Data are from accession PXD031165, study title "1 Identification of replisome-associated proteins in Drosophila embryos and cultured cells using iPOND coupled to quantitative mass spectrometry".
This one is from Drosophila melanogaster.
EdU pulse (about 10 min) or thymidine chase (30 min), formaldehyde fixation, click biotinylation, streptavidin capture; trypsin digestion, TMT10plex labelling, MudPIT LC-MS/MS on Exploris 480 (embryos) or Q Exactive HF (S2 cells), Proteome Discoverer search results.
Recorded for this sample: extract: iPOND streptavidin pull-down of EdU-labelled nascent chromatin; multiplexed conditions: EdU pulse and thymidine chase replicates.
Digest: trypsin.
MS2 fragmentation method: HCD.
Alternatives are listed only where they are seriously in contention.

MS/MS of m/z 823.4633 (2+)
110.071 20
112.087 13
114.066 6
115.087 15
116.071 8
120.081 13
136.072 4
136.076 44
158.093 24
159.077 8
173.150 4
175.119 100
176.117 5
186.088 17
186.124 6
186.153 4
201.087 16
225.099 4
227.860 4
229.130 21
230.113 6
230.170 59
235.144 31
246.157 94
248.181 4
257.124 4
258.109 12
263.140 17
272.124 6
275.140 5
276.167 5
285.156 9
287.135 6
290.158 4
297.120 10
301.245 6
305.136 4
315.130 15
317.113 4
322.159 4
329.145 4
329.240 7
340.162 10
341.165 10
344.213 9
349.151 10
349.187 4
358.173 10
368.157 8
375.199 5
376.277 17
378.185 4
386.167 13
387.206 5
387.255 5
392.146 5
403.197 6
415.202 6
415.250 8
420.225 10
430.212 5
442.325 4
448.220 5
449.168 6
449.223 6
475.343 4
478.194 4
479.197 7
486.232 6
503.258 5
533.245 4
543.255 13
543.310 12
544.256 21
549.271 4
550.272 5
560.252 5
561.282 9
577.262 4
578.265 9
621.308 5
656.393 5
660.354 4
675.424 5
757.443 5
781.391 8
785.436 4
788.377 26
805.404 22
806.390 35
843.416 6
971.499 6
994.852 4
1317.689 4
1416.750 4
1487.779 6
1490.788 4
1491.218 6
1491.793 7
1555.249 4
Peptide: (+229.16)-NAQIEADAEVK(+229.16) [high, 90%]
Modifications: a TMT 6/10/11-plex tag on the N-terminus and a TMT 6/10/11-plex tag on K11 | Share of listed intensity explained: 13% | Bond coverage: 8 of 10 | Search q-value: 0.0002 | Source protein: RanBP21 (Ranbp21, Q9BP41) | Stretches of unproven order: A6-D7, A8-E9
Annotation: 230.17 -> intact tag, 376.28 -> y1, 543.31 -> b3, 344.21 -> b1, 415.25 -> b2, 971.50 -> b7, 656.39 -> b4, 387.26 -> a2, 757.44 -> a5, 675.42 -> y4, 475.34 -> y2, 785.44 -> b5